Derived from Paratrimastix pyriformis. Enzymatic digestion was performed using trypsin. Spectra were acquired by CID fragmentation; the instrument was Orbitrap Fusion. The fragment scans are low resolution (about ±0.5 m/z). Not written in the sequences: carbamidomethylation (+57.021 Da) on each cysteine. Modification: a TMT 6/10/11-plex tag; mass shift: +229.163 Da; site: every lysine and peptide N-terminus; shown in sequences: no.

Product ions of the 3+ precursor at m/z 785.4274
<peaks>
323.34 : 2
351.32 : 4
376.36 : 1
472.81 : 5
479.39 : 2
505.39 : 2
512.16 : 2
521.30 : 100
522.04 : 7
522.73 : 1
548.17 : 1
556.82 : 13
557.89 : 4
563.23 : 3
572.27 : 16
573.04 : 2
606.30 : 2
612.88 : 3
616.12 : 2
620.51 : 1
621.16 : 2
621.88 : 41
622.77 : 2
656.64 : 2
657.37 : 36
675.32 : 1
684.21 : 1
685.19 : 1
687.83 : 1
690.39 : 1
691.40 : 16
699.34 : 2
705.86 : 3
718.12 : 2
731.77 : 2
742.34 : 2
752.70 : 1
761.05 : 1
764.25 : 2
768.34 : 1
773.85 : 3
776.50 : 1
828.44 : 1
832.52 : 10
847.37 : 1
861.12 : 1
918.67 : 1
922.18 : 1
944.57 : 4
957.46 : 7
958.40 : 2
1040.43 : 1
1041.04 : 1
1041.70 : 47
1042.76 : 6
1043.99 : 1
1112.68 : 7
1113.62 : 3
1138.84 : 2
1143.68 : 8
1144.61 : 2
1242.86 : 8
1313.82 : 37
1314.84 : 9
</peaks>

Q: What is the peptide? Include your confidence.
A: IGLADEEWVAPPGVGEEK
Confidence: almost certain, 99%

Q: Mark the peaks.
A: y7²⁺ at 472.81; b7²⁺ at 479.39; y2 at 505.39; y8²⁺ at 521.30; y9²⁺ at 556.82; b8²⁺ at 572.27; b9-H2O²⁺ at 612.88; b9²⁺ at 621.88; b10²⁺ at 657.37; y4 at 691.40; b11²⁺ at 705.86; b14²⁺ at 832.52; y7 at 944.57; b7 at 957.46; b7 13C at 958.40; y8 at 1041.70; y8 13C at 1042.76; y9 at 1112.68; y9 13C at 1113.62; b8 at 1143.68; b8 13C at 1144.61; b9 at 1242.86; b10 at 1313.82; b10 13C at 1314.84

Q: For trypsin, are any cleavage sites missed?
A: There are none.

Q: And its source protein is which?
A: F-box domain-containing protein (PAPYR_10428, A0ABQ8U5X7), residues 328 to 345.

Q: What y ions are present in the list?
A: y2, y4, y7, y8 and y9.